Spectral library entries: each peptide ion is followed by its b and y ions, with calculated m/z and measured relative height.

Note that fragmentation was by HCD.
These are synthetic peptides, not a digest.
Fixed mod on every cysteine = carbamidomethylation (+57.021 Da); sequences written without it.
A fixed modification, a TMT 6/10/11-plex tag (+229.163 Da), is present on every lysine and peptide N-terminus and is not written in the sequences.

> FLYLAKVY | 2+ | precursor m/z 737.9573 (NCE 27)
377.239/21% "b1"
490.323/26% "b2"
597.886/47% "b6²⁺"
638.407/11% "y3"
647.420/100% "b7²⁺"
653.386/14% "b3"
709.445/20% "y4"
766.470/18% "b4"
822.529/15% "y5"
837.507/11% "b5"
985.592/15% "y6"
1098.676/16% "y7"

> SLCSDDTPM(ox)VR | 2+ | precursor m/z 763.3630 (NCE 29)
175.119/12% "y1"
317.202/11% "b1"
430.286/10% "b2"
518.276/9% "y4"
590.317/8% "b3"
619.323/74% "y5"
677.349/4% "b4"
734.350/21% "y6"
792.376/30% "b5"
907.403/100% "b6"
936.409/3% "y8"
1008.451/24% "b7"
1096.440/5% "y9"
1252.539/3% "b9"
1351.607/4% "b10"

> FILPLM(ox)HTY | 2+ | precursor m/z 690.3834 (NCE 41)
182.081/3% "y1"
283.129/3% "y2"
377.239/32% "b1"
420.188/5% "y3"
490.323/57% "b2"
603.407/100% "b3"
700.460/8% "b4"
813.544/26% "b5"
960.579/3% "b6"

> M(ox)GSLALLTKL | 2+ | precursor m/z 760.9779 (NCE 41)
377.206/20% "b1"
434.227/5% "b2"
489.360/83% "y2"
521.259/13% "b3"
590.407/100% "y3"
634.343/11% "b4"
695.431/2% "b9²⁺"
703.492/73% "y4"
705.380/18% "b5"
816.576/38% "y5"
818.464/11% "b6"
887.613/32% "y6"
931.548/4% "b7"
1000.697/19% "y7"
1087.729/7% "y8"
1144.750/26% "y9"